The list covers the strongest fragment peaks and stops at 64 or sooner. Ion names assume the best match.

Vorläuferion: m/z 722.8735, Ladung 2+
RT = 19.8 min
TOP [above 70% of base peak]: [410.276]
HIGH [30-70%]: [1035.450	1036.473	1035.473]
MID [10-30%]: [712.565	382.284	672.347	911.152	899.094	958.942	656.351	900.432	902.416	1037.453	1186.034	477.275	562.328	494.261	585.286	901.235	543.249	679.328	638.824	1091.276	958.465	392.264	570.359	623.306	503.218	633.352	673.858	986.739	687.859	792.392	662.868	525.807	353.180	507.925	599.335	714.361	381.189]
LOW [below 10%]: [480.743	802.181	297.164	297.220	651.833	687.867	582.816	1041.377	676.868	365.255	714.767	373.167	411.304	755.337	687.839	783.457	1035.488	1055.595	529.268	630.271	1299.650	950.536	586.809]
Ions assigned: y5 at 623.31, y11^2 at 638.82, b4 at 410.28, b9 at 950.54, b11^2 at 582.82, b12^2 at 656.35, b4-H2O at 392.26, a4 at 382.28, precursor-NH3^2 at 714.36
Proposed peptide: APKIPEGEKVDFD [almost certain]
Mods: none; Molecular formula: C65H101N15O22; Theoretical neutral mass: 1443.7246 Da; Precursor error: +5.5 ppm; Intensity explained: 22%; Source protein: Troponin T, fast skeletal muscle (Tnnt3, Q9QZ47); Protein positions: 59-71; Species: Mus musculus; Neutral mass: 1443.732 Da

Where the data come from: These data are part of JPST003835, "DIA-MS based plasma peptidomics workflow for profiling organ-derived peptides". Species sampled: Mus musculus. The sample: material: muscle; extract: endogenous peptide extract. These peptides were analyzed without prior protease digestion. The mass spectrometer was timsTOF HT.